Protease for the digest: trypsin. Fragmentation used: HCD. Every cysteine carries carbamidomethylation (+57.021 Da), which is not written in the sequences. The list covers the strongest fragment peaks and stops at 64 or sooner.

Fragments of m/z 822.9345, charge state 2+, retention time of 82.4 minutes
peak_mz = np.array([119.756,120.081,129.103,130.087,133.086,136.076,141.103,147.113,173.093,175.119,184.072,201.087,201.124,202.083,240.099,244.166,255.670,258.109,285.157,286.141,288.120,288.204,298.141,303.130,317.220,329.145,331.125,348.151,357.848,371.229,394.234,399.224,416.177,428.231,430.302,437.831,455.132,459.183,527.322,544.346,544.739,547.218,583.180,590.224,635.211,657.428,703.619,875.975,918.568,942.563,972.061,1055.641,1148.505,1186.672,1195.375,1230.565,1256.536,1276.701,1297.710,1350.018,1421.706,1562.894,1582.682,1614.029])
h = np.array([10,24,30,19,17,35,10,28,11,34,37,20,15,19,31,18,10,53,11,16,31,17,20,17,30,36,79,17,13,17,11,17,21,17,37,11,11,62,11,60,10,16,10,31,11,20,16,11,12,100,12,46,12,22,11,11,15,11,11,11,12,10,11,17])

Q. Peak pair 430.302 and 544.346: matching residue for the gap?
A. Gap 114.044: asparagine (N), residue mass 114.043.

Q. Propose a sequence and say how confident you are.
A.
- (carb)-SAEQMIGDIINLGLK | 0.99

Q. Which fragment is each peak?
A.
129.103,y1-H2O
130.087,y1-NH3
147.113,y1
173.093,internal AE-CO
184.072,b2-H2O
201.087,internal AE
202.083,b2
240.099,internal EQ-H2O
258.109,internal EQ
285.157,internal NLG
286.141,internal IGD
303.130,a3
317.220,y3
329.145,internal AEQ
331.125,b3
399.224,internal IGDI
430.302,y4
459.183,b4
527.322,y5-NH3
544.346,y5
590.224,b5
657.428,y6
942.563,y9
1055.641,y10
1186.672,y11
1297.710,y12-NH3